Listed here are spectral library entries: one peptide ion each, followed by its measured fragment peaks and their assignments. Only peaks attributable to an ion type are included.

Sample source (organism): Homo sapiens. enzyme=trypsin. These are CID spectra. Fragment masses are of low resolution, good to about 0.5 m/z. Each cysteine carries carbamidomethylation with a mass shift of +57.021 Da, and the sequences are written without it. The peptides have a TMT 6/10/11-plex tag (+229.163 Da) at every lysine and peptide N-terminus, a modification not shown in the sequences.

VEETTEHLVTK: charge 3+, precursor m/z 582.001
moz:528.4, ab:999, label:b7^2 | moz:477.4, ab:372, label:y2 | moz:634.5, ab:312, label:b9^2 | moz:570.4, ab:259, label:y8-H2O^2 or b3-NH3 | moz:376.3, ab:212, label:y1 | moz:918.4, ab:207, label:b6 | moz:689.5, ab:191, label:y4 | moz:685.1, ab:82, label:b10^2 | moz:919.5, ab:80, label:b6+i | moz:414.0, ab:77, label:y5^2 |
moz:377.3, ab:40, label:y1+i | moz:690.5, ab:37, label:y4+i | moz:329.3, ab:28, label:b1 | moz:558.3, ab:27, label:y3-H2O
ID confidence: 99%

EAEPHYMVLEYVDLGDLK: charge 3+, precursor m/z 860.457
moz:903.9, ab:999, label:b13^2 | moz:960.4, ab:961, label:b14^2 | moz:1102.9, ab:692, label:b17^2 | moz:988.8, ab:620, label:b15^2 or y7 | moz:661.3, ab:566, label:y4 | moz:796.7, ab:419, label:b11^2 | moz:889.5, ab:286, label:y6 | moz:714.8, ab:217, label:b10^2 | moz:604.3, ab:206, label:y3 | moz:774.5, ab:203, label:y5 |
moz:376.3, ab:192, label:y1 | moz:662.5, ab:157, label:y4+i | moz:1046.1, ab:157, label:b16^2 | moz:544.3, ab:127, label:b7^2 | moz:650.3, ab:101, label:b9^2 | moz:962.7, ab:84, label:y14^2 | moz:489.4, ab:80, label:y2
ID confidence: 99%

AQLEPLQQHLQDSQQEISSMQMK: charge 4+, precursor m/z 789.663
moz:635.3, ab:999, label:y3 | moz:376.3, ab:841, label:y1 | moz:507.3, ab:832, label:y2 | moz:636.4, ab:421, label:y3+i | moz:508.3, ab:385, label:y2+i | moz:377.3, ab:214, label:y1+i | moz:940.4, ab:187, label:y6 | moz:766.4, ab:170, label:y4 | moz:859.7, ab:169, label:b13^2 | moz:758.4, ab:166, label:b11^2 |
moz:618.3, ab:137, label:y3-NH3 | moz:941.3, ab:136, label:y6+i
ID confidence: 99%

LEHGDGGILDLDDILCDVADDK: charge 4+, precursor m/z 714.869
moz:847.3, ab:999, label:b14^2 | moz:606.3, ab:699, label:y3 | moz:677.3, ab:675, label:y4 | moz:903.4, ab:413, label:b15^2 | moz:790.8, ab:317, label:b13^2 | moz:491.3, ab:294, label:y2 | moz:678.3, ab:194, label:y4+i | moz:376.3, ab:193, label:y1 | moz:733.1, ab:182, label:b12^2 | moz:607.3, ab:181, label:y3+i |
moz:1090.9, ab:160, label:b18^2 | moz:505.0, ab:150, label:b8^2 | moz:561.3, ab:150, label:b9^2 | moz:619.2, ab:149, label:b10^2 | moz:675.4, ab:147, label:b11^2 | moz:659.3, ab:131, label:y4-H2O | moz:588.3, ab:91, label:y3-H2O | moz:389.0, ab:73, label:y5^2 | moz:448.5, ab:44, label:b7^2 | moz:776.3, ab:43, label:y5 |
moz:891.3, ab:42, label:y6 | moz:582.9, ab:36, label:y8^2
ID confidence: 99%

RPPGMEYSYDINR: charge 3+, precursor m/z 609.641
moz:713.7, ab:999, label:b10^2 | moz:402.3, ab:249, label:y3 | moz:449.3, ab:93, label:b6^2 | moz:770.1, ab:60, label:b11^2 | moz:767.3, ab:48, label:y6 | moz:930.4, ab:46, label:y7 | moz:403.2, ab:44, label:y3+i | moz:517.1, ab:39, label:y4 | moz:620.4, ab:32, label:b4-NH3 | moz:680.2, ab:28, label:y5 |
moz:931.4, ab:25, label:y7+i | moz:1060.6, ab:18, label:b7
ID confidence: 99%